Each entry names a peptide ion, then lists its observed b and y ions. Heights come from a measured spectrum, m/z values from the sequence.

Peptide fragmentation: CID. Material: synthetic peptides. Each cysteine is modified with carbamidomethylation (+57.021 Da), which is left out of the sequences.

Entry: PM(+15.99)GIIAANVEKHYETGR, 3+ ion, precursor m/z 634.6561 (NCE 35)
245.0954 70 b2
302.1169 30 b3
333.1881 50 y3
381.6801 160 y6++
415.2010 70 b4
445.7276 40 y7++
462.2307 60 y4
510.2489 30 y8++
528.2850 50 b5
559.7831 30 y9++
570.8077 40 b11++
599.3221 100 b6
616.8046 200 y10++
625.2940 360 y5
652.3231 90 y11++
670.3593 30 b7
687.8417 250 y12++
720.8688 40 b13++
744.3837 509 y13++
762.3529 230 y6
784.4022 70 b8
785.3901 80 b14++
800.9257 100 y14++
829.4365 999 y15++
835.9140 20 b15++
864.4247 20 b16++
883.4706 30 b9
890.4479 70 y7
902.9542 230 y16++
1012.5132 40 b10
1019.4905 60 y8
1118.5588 10 y9
1140.6082 40 b11

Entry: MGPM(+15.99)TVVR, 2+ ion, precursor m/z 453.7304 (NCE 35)
175.1190 50 y1
189.0692 30 b2
274.1874 50 y2
286.1220 10 b3
359.6995 999 y6++
373.2558 40 y3
388.2102 360 y7++
433.1574 30 b4
474.3035 80 y4
621.3389 30 y5
718.3916 100 y6
732.3419 30 b7
775.4131 180 y7

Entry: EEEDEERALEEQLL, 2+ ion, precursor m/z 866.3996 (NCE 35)
373.2445 30 y3
388.1351 10 b3
486.2797 20 y8++
502.2871 40 y4
503.1620 20 b4
615.7596 30 b10++
631.3297 50 y5
632.2046 30 b5
672.8357 30 y11++
680.2809 60 b11++
737.3570 30 y12++
744.4138 609 y6
761.2472 20 b6
800.8523 999 b13++
801.8783 210 y13++
815.4509 20 y7
917.3483 40 b7
971.5520 40 y8
988.3854 40 b8
1100.5946 20 y9
1101.4695 240 b9
1229.6372 20 y10
1230.5121 180 b10
1344.6642 10 y11
1359.5547 110 b11
1487.6133 50 b12

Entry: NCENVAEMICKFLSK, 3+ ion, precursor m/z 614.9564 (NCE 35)
275.0808 70 b2
404.1234 10 b3
448.2571 10 y7++
494.2973 20 y4
513.7773 60 y8++
518.1664 10 b4
578.2986 50 y9++
663.3514 80 y11++
720.3729 400 y12++
782.4229 50 y6
784.8942 999 y13++
864.9095 130 y14++
895.5070 20 y7
1026.5475 10 y8

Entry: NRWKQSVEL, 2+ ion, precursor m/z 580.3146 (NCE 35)
261.1445 144 y2
271.1513 466 b2
293.1664 22 b4++
357.1957 178 b5++
360.2129 55 y3
400.7117 78 b6++
445.2425 11 y7++
447.2449 189 y4
450.2459 455 b7++
457.2306 511 b3
514.7672 921 b8++
585.3256 488 b4
703.3985 89 y6
713.3842 777 b5
800.4162 189 b6
889.4778 122 y7
899.4846 999 b7
1028.5272 22 b8

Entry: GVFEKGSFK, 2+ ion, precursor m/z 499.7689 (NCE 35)
147.1128 10 y1
157.0972 20 b2
294.1812 20 y2
304.1656 40 b3
381.2133 20 y3
421.7240 999 y7++
433.2082 40 b4
438.2347 150 y4
471.2582 200 y8++
566.3297 160 y5
618.3246 20 b6
695.3723 150 y6
705.3566 30 b7
842.4407 290 y7
852.4250 70 b8

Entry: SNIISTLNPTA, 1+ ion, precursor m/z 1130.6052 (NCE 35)
402.1983 90 y4
428.2504 70 b4
515.2824 60 y5
616.3301 90 y6
703.3621 260 y7
729.4141 410 b7
816.4462 90 y8
843.4570 999 b8
929.5302 50 y9
940.5098 70 b9
1041.5575 280 b10
1043.5731 10 y10

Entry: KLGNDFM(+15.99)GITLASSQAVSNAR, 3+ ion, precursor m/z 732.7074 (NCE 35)
242.1863 42 b2
246.1561 146 y2
273.6534 42 y5++
299.2078 42 b3
309.1719 21 y6++
338.1767 42 b6++
360.1990 250 y3
373.2012 42 y7++
411.6944 42 b7++
413.2507 83 b4
416.7172 104 y8++
440.2051 62 b8++
447.2310 916 y4
460.2332 62 y9++
495.7518 104 y10++
496.7471 83 b9++
528.2776 83 b5
546.2994 603 y5
547.2710 333 b10++
552.2938 83 y11++
602.8177 250 y12++
603.8130 291 b11++
617.3365 458 y6
639.3315 500 b12++
659.3597 250 y13++
675.3461 437 b6
682.8476 416 b13++
687.8704 437 y14++
726.3636 104 b14++
745.3951 229 y7
761.3881 104 y15++
790.3929 458 b15++
822.3815 208 b7
825.9114 708 b16++
832.4272 437 y8
834.9223 166 y16++
875.4456 999 b17++
879.4029 166 b8
892.4358 83 y17++
918.9617 250 b18++
919.4592 666 y9
949.4573 146 y18++
975.9831 270 b19++
977.9680 270 y19++
990.4963 291 y10
992.4870 208 b9
1011.5016 458 b20++
1034.5100 937 y20++
1093.5347 83 b10
1103.5803 42 y11
1204.6281 62 y12
1206.6188 83 b11
1277.6559 62 b12

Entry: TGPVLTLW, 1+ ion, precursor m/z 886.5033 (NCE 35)
355.1976 48 b4
468.2816 380 b5
532.3130 95 y4
569.3293 309 b6
682.4134 999 b7
728.4341 190 y6

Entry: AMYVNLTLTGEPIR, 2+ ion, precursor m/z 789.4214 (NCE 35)
366.1482 120 b3
385.2558 979 y3
465.2166 120 b4
514.2984 519 y4
571.3198 999 y5
579.2595 70 b5
606.8510 10 y11++
672.3675 929 y6
688.3826 220 y12++
692.3436 400 b6
753.9029 10 y13++
785.4516 80 y7
793.3913 20 b7
886.4993 899 y8
906.4753 320 b8
999.5833 210 y9
1007.5230 460 b9
1064.5444 190 b10
1113.6262 519 y10
1193.5870 759 b11
1212.6947 190 y11
1375.7579 60 y12
1403.7239 120 b13

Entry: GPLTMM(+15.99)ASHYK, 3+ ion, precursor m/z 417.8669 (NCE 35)
155.0815 90 b2
268.1656 50 b3
310.1761 20 y2
369.2133 20 b4
376.6734 30 y6++
442.1937 100 y7++
492.7175 629 y8++
500.2537 20 b5
534.2671 20 y4
549.2595 999 y9++
605.3042 40 y5
752.3396 20 y6

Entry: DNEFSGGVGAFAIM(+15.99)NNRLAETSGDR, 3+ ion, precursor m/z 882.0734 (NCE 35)
359.1198 60 b3
502.7596 10 y9++
506.1881 40 b4
535.2471 20 y5
559.7811 20 y10++
593.2202 40 b5
616.8026 30 y11++
650.2416 10 b6
664.2897 20 y6
690.3203 120 y12++
707.2631 20 b7
735.3268 30 y7
746.8622 90 y13++
782.3808 140 y14++
806.3315 130 b8
848.4108 30 y8
855.9150 150 y15++
863.3530 90 b9
891.4336 40 y16++
898.9047 20 b17++
919.9443 909 y17++
934.3901 30 b10
955.4467 10 b18++
969.4785 150 y18++
990.9653 20 b19++
997.9893 210 y19++
1026.5000 629 y20++
1055.4866 10 b20++
1070.0160 999 y21++
1081.4585 20 b11
1118.5549 20 y10
1143.5502 589 y22++
1149.5264 10 b22++
1152.4956 30 b12
1178.0371 10 b23++
1208.0715 140 y23++
1235.5507 20 b24++
1265.5797 10 b13

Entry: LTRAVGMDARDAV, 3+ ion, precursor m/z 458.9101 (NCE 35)
189.1234 37 y2
215.1390 37 b2
266.1479 12 y5++
271.1765 73 b5++
299.6872 24 b6++
304.1503 24 y3
323.6614 146 y6++
365.2074 158 b7++
371.2401 24 b3
389.1816 183 y7++
417.6924 122 y8++
422.7209 305 b8++
442.2773 73 b4
531.2885 341 y5
536.2900 73 b10++
541.3456 219 b5
580.7957 134 y11++
593.8035 85 b11++
598.3671 207 b6
629.3221 999 b12++
631.3195 317 y12++
646.3155 743 y6
729.4076 171 b7
777.3560 24 y7
834.3774 110 y8
844.4346 24 b8

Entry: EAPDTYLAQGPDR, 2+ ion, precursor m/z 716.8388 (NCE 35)
387.1987 40 y3
444.2201 440 y4
514.2144 10 b5
572.2787 150 y5
616.7990 999 y11++
643.3158 300 y6
652.3175 20 y12++
677.2777 50 b6
756.3999 170 y7
790.3618 80 b7
861.3989 70 b8
919.4632 80 y8
989.4575 140 b9
1020.5109 30 y9
1046.4789 20 b10
1232.5906 20 y11